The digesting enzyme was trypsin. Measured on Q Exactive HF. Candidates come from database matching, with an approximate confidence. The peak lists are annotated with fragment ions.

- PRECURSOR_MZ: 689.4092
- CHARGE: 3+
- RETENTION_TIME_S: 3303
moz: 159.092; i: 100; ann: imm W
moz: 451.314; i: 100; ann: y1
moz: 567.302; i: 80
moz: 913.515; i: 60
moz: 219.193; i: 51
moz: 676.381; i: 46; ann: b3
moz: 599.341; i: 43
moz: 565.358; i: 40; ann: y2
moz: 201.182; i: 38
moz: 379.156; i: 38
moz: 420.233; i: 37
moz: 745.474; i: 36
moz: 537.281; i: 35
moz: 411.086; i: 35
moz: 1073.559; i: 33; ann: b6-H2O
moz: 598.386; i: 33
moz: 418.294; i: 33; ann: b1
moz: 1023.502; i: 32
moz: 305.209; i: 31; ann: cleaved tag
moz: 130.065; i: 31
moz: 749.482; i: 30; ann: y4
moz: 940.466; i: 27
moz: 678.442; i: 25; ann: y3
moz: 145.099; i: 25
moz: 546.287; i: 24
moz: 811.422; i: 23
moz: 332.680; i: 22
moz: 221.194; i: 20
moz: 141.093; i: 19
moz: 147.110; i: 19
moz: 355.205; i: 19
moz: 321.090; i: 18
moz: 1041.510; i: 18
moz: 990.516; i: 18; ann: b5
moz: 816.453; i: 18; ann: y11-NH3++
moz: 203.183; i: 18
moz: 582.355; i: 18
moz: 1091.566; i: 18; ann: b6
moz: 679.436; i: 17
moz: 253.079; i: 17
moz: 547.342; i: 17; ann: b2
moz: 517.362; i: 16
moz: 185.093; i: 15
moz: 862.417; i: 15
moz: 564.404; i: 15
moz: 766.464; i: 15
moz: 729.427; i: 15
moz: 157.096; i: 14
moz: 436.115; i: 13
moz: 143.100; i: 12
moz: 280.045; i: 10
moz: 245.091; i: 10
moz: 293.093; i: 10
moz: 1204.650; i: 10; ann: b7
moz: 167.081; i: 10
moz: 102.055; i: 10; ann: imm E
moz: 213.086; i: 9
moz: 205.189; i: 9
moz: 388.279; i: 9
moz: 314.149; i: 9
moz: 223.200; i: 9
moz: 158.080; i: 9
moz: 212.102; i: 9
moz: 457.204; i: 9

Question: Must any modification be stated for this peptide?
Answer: Yes, the following: an iTRAQ 8-plex tag on the N-terminus and an iTRAQ 8-plex tag on K12.

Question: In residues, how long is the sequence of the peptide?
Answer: A total of 12 residues.

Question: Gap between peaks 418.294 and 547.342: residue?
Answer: The two peaks differ by 129.048; this matches glutamate (E), residue mass 129.043.

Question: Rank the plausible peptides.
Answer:
1) [+304.2054]-LEEWQTIIALNK[+304.2054] (99%)